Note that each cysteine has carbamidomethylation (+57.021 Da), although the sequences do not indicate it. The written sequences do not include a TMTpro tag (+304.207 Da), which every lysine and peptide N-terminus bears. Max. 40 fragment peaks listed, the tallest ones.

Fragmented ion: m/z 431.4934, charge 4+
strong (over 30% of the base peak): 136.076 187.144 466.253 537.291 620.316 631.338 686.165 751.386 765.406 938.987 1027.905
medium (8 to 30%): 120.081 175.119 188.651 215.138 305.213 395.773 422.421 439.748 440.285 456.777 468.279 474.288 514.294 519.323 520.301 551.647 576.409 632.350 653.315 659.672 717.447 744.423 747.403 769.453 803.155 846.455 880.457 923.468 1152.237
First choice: YYITIIDAPGHR
Confidence: 99%
Not ruled out: none found
PTMs: only the fixed ones | Molecular formula: C74[13C]7H124N18[15N]2O21 | Calculated monoisotopic mass: 1721.9425 Da | Precursor error: +1.1 ppm | Explained intensity: 38% | Bond coverage: 8 of 11 | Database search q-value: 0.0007
Fragment assignments: 136.076 (imm Y), 175.119 (y1), 305.213 (cleaved tag), 439.748 (y8²⁺), 440.285 (a1), 466.253 (y4), 468.279 (b1), 537.291 (y5), 631.338 (b2), 744.423 (b3), 765.406 (y7)

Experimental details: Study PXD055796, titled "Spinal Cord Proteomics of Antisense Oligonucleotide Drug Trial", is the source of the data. Sampled organism(s): Homo sapiens. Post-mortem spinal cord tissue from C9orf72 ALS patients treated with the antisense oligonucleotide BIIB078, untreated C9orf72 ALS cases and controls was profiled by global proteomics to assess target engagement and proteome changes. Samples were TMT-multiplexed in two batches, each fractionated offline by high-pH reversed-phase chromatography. The sample: run type: fraction series; material: spinal cord tissue; extract: high-pH reversed-phase peptide fraction; fraction: 06. Protease for the digest: trypsin. Instrument and fragmentation method: Orbitrap Astral, HCD.